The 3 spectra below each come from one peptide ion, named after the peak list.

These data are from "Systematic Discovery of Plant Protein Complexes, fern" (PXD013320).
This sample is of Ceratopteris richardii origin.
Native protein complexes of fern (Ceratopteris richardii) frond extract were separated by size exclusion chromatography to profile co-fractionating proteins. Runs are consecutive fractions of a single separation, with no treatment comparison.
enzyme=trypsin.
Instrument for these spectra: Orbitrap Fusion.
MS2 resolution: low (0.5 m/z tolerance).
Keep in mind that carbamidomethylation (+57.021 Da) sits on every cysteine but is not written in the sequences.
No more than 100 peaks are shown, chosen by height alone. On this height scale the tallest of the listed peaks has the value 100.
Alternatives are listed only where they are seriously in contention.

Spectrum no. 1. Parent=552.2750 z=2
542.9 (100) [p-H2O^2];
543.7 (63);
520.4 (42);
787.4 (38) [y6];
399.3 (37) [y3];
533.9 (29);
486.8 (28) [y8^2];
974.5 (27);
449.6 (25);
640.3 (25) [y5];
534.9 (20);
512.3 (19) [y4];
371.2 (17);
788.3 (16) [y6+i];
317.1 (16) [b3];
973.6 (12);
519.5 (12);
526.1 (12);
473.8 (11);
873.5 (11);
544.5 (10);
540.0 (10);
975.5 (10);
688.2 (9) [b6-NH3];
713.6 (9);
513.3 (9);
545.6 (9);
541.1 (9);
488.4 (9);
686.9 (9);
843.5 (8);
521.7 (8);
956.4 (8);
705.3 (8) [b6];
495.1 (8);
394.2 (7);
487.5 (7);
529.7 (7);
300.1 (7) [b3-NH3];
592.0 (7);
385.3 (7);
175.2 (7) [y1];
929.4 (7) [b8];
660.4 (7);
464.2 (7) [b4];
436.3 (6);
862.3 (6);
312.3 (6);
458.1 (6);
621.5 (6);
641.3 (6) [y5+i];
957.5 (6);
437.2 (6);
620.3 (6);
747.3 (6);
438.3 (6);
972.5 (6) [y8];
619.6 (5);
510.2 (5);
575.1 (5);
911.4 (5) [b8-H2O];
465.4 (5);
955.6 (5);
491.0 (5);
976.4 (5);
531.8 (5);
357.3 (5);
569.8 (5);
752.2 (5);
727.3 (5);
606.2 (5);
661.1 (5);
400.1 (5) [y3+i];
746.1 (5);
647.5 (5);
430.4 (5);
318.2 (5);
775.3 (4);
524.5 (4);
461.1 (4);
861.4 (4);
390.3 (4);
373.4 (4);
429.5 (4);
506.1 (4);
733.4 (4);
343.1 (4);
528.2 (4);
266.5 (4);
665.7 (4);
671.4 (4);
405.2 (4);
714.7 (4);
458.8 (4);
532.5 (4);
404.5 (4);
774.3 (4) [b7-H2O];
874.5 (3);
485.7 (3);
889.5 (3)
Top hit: MGQFQLSHR
Posterior probability: 99%
Molecular formula: C47H74N16O13S; Theoretical neutral mass: 1102.5342 Da; Species: Ceratopteris richardii

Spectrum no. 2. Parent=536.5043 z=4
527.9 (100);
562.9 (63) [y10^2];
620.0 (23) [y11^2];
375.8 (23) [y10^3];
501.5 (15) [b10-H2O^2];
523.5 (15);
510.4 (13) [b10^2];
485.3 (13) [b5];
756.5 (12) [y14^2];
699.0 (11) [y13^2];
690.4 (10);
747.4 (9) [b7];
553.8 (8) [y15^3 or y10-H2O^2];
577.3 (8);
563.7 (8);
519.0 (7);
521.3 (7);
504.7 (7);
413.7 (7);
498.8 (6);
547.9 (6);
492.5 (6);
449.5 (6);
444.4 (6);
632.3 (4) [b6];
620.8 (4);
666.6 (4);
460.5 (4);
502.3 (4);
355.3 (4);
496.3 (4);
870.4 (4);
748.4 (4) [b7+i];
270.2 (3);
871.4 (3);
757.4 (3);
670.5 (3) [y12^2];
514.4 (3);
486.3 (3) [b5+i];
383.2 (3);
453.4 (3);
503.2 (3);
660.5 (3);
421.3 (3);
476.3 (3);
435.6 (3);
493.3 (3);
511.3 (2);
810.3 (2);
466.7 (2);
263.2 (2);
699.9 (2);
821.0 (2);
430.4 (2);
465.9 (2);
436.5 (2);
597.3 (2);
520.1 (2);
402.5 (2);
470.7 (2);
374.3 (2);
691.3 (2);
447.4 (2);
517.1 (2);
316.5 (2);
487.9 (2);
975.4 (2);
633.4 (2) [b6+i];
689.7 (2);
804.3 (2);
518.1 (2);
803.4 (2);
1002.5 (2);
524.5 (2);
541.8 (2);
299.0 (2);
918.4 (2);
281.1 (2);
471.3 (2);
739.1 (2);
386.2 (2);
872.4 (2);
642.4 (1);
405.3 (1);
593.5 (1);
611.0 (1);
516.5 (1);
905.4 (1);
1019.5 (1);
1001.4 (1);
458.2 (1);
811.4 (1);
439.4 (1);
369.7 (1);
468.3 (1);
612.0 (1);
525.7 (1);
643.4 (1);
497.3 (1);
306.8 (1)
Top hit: KEGAVFDGTNPSVGGDHYHR
Posterior probability: 99%
Molecular formula: C92H135N29O31; Theoretical neutral mass: 2141.9879 Da; Species: Ceratopteris richardii

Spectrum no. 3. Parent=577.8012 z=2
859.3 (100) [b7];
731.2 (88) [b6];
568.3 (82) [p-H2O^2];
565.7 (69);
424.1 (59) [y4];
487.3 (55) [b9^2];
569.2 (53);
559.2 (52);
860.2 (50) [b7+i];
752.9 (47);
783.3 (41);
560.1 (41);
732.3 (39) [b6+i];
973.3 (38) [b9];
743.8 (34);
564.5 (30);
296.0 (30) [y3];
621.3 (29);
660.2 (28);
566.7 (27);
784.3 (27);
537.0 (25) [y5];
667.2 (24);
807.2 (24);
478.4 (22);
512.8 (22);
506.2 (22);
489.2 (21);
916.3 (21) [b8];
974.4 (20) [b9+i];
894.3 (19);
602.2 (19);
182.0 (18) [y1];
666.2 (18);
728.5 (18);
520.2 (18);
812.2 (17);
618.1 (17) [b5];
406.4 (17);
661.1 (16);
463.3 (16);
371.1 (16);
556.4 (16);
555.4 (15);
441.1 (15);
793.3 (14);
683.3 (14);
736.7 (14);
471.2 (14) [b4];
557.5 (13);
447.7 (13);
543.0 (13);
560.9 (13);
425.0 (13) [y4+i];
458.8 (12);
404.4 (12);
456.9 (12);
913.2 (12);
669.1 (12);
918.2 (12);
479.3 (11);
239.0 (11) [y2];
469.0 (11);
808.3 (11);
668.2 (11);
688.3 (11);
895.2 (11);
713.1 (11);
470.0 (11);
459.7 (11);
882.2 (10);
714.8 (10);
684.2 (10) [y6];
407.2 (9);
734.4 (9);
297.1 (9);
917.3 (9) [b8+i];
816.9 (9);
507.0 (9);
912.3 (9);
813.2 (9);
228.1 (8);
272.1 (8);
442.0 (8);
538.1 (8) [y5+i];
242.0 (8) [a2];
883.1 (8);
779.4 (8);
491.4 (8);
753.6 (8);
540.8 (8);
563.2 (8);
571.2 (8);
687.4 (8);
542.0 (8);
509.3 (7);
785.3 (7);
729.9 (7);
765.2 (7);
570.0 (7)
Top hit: RLNSFIQGGY
Posterior probability: 99%
Molecular formula: C52H79N15O15; Theoretical neutral mass: 1153.5880 Da; Species: Ceratopteris richardii